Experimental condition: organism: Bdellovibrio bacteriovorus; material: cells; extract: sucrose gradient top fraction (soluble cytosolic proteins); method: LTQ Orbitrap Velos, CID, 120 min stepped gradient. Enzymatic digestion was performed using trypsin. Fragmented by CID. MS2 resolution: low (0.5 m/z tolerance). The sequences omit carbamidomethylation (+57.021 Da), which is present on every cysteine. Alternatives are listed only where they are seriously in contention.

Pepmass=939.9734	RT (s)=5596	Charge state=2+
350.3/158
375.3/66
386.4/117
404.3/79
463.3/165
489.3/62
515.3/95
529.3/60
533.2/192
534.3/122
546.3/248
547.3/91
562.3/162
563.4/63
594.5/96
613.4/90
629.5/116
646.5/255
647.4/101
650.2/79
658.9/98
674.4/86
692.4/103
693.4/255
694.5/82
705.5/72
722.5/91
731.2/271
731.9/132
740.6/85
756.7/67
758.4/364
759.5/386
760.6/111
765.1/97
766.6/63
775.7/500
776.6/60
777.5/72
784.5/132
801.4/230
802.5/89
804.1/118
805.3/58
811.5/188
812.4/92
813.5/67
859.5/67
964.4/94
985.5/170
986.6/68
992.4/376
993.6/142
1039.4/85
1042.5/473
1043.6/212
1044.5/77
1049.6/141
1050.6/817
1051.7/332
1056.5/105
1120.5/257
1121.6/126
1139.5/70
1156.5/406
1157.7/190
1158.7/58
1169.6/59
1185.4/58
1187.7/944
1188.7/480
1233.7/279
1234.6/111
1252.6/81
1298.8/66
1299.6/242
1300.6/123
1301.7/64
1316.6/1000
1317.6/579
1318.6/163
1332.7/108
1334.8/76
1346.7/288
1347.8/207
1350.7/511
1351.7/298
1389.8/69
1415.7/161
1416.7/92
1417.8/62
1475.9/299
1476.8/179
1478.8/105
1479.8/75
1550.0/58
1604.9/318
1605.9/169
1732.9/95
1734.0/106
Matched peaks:
404.3,y3
533.2,y4
646.5,y5
759.5,y6
1050.6,y9
1187.7,y10
594.5,y10^2
1350.7,y11
1478.8,y12
775.7,y13^2
529.3,b5
692.4,b6
992.4,b8
1049.6,b9
1120.5,b10
1233.7,b11
1346.7,b12
1475.9,b13
1604.9,b14
1732.9,b15
515.3,y4-H2O
1169.6,y10-H2O
1332.7,y11-H2O
674.4,b6-H2O
801.4,a7
647.4,y5 isotope
760.6,y6 isotope
993.6,b8 isotope
1051.7,y9 isotope
1121.6,b10 isotope
1188.7,y10 isotope
1234.6,b11 isotope
1347.8,b12 isotope
1351.7,y11 isotope
1476.8,b13 isotope
1479.8,y12 isotope
1605.9,b14 isotope
1734.0,b15 isotope
Candidate peptides:
#1 SELAQYHYGALLEEQK (0.90)
Mods: none | Elemental formula: C84H127N21O28 | Theoretical neutral mass: 1877.9159 Da | Precursor error: +8.7 ppm | Explained intensity: 50% | Bond coverage: 13 of 15 | Source protein: O-linked GlcNAc transferase (B9G79_00515, A0A1Z3N3U7) | Position in protein: 343-358 | Taxon: Bdellovibrio bacteriovorus | Order taken from the database: S1-L3